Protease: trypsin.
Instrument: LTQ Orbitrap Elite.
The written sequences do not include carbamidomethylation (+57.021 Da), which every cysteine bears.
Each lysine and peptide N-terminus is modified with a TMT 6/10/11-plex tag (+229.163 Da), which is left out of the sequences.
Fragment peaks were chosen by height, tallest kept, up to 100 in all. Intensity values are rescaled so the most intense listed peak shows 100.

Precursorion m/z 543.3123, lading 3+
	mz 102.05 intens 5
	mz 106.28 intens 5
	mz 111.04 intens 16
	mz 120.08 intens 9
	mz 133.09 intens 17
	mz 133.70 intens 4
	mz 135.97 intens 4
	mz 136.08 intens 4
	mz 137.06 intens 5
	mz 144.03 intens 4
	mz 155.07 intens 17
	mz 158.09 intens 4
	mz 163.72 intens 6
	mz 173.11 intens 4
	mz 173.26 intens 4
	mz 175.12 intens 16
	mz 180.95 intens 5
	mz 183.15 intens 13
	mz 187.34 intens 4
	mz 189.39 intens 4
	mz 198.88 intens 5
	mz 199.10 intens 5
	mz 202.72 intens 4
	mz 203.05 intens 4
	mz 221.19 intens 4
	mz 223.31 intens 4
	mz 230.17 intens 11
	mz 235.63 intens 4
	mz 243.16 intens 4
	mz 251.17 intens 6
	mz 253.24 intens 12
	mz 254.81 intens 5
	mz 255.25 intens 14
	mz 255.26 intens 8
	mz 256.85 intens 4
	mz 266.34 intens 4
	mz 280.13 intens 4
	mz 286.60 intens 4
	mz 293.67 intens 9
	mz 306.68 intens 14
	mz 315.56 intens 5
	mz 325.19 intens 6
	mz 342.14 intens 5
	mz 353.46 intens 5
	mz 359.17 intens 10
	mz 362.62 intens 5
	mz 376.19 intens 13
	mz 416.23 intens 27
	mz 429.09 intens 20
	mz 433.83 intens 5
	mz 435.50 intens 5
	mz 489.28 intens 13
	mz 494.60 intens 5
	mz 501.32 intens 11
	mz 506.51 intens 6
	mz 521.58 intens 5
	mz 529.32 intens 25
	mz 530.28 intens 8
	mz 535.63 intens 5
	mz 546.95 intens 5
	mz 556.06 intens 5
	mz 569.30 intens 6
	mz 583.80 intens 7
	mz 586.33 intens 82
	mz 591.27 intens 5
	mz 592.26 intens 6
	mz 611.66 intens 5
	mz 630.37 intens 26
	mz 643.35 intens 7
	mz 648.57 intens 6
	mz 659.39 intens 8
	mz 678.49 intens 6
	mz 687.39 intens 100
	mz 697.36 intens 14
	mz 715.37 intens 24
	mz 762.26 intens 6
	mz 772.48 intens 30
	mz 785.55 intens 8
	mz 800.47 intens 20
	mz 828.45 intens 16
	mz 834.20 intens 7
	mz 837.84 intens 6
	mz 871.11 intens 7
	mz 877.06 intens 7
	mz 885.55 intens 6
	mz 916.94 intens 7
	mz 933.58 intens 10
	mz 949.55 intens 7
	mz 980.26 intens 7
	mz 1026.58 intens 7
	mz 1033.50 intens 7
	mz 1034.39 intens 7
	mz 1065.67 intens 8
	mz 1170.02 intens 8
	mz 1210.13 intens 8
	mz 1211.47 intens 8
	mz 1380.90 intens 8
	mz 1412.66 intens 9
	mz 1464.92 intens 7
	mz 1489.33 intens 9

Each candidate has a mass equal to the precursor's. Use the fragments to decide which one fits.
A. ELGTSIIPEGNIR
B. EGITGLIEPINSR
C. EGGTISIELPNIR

B (EGITGLIEPINSR).

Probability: 99%
Peak assignments: y1 = 175.12; y3 = 376.19; y4 = 489.28; y5 = 586.33; y5^2 = 293.67; y6 = 715.37; y7 = 828.45; b2 = 416.23; b3 = 529.32; b4 = 630.37; b5 = 687.39; b6 = 800.47; y1-17 = 158.09; y3-17 = 359.17; y5-17 = 569.30; y6-18 = 697.36; a3 = 501.32; a5 = 659.39; a6 = 772.48; int PIN = 325.19; imm(E) = 102.05; cleaved tag = 230.17